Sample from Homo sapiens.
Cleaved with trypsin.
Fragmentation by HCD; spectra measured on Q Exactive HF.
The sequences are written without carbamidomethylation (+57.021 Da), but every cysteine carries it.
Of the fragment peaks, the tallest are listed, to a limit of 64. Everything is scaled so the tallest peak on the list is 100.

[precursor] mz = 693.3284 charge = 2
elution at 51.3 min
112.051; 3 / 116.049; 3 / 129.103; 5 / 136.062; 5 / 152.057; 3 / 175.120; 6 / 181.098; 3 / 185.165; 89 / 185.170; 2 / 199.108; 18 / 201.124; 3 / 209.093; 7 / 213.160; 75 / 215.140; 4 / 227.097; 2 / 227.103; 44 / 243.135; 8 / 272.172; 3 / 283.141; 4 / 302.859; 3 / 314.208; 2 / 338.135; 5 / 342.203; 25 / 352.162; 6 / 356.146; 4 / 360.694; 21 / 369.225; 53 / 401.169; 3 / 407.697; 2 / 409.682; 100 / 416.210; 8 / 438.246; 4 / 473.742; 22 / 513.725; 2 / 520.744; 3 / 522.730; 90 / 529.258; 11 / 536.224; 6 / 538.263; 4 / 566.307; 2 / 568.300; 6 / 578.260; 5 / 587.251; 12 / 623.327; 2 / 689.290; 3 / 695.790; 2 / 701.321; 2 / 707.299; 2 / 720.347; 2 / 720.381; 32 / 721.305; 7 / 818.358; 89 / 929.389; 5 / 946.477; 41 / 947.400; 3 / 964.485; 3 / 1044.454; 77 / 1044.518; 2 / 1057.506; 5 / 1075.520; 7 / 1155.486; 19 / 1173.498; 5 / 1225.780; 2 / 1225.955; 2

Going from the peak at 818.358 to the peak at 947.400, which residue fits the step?
The spacing comes out at 129.042. That corresponds to glutamate (E), residue mass 129.043.

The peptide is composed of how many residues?
It contains 12 residues.

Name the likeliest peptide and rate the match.
VIEPEPGQS[Phospho]PPR [almost certain]

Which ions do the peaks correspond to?
409.682 y7++; 522.730 y9++; 818.358 y7; 185.165 a2; 1044.454 y9; 213.160 b2; 369.225 y3; 227.103 internal EP; 946.477 y9-H3PO4; 720.381 y7-H3PO4; 342.203 b3; 473.742 y9-H3PO4++; 360.694 y7-H3PO4++; 1155.486 y10-H2O; 199.108 internal EP-CO; 587.251 y10++; 243.135 internal IE; 1075.520 y10-H3PO4; 209.093 internal EP-H2O; 721.305 y6; 536.224 y4; 568.300 b5; 175.120 y1; 929.389 y8-H2O; 338.135 internal EPE-H2O; 1173.498 y10; 438.246 y4-H3PO4; 283.141 internal PGQ; 356.146 internal EPE; 538.263 y10-H3PO4++; 215.140 internal IE-CO; 272.172 y2; 401.169 y7-NH3++; 947.400 y8; 623.327 y6-H3PO4; 314.208 a3; 513.725 y9-H2O++; 566.307 y5-H3PO4

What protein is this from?
Phospholipid phosphatase-related protein type 4 (PLPPR4, Q7Z2D5), residues 464 to 475.

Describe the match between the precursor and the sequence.
Theoretical m/z 693.3267; mass error +2.5 ppm.

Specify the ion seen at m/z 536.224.
At m/z 536.224 the ion is y4, which denotes the last 4 residues (SPPR), charge 1+.

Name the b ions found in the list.
b2, b3 and b5.